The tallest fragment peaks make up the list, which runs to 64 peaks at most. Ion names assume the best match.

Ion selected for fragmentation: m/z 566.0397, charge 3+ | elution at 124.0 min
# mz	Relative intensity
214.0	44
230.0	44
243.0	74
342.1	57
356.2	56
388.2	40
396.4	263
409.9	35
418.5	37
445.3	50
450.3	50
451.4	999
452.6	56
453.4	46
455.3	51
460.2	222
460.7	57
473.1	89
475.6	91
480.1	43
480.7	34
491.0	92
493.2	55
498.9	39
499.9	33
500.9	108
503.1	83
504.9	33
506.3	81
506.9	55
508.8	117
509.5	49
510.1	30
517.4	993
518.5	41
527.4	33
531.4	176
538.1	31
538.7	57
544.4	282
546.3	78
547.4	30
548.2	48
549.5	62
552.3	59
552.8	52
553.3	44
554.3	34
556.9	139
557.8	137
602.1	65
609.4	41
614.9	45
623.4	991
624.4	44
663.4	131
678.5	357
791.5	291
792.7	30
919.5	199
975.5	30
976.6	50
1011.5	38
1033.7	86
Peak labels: y1 +K[TMTpro] 451.4; y3 +VI 663.4; b2 +[TMTpro]-LI 531.4; b3 +F 678.5; b4 +L 791.5; b4++ 396.4; b5 +Q 919.5; b5++ 460.2; b6 +N 1033.7; b6++ 517.4; b8++ +VI 623.4; b6-H2O++ or b6-NH3++ 508.8; y1 iso1 452.6; b4 iso1 792.7
Assignment: [TMTpro]-LIFLQNVIK[TMTpro]
Confidence in the match: almost certain
Other possibilities: n/a
Mods: a TMTpro tag on the N-terminus and a TMTpro tag on K9
Elemental formula: C69[13C]14H140N14[15N]4O18
Monoisotopic mass: 1695.0944 Da
Explained intensity: 62%
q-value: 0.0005
Organism: Mus musculus
Observed mass: 1695.097 Da

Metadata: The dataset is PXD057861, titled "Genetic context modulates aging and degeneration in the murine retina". Sample source (organism): Mus musculus. Conditions of this sample: material: retina; mixed conditions: nine mouse strains at 4, 12 and 18 months, both sexes, plus pooled carrier channel. Enzyme used for proteolysis: trypsin. Fragment spectra were generated by CID and measured on Orbitrap Eclipse. Low-resolution MS/MS; allow 0.5 m/z on fragment masses.